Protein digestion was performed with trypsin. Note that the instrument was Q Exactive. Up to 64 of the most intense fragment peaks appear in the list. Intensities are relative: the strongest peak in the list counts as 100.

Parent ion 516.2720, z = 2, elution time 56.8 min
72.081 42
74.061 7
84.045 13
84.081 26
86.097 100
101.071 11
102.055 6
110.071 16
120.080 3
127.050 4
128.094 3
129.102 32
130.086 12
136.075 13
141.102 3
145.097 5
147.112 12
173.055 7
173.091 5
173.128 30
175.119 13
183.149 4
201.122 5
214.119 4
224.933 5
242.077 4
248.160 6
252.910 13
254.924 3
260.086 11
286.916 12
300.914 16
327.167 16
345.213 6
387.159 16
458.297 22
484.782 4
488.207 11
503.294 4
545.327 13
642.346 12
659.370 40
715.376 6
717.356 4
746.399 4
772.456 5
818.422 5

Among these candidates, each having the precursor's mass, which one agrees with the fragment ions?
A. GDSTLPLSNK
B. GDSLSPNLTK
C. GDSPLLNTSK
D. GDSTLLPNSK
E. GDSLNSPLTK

Result: E, GDSLNSPLTK. b and y ions matched: 4 for A, 6 for B, 4 for C, 4 for D and 8 for E.

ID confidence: 99%
Fragment annotation: [(86.097, "imm(L/I)"), (659.370, "y6"), (129.102, "y1-H2O"), (84.081, "imm(K-NH3)"), (458.297, "y4"), (545.327, "y5"), (147.112, "y1"), (130.086, "y1-NH3"), (642.346, "y6-NH3"), (260.086, "b3"), (173.055, "b2"), (74.061, "imm(T)"), (248.160, "y2"), (772.456, "y7"), (242.077, "b3-H2O")]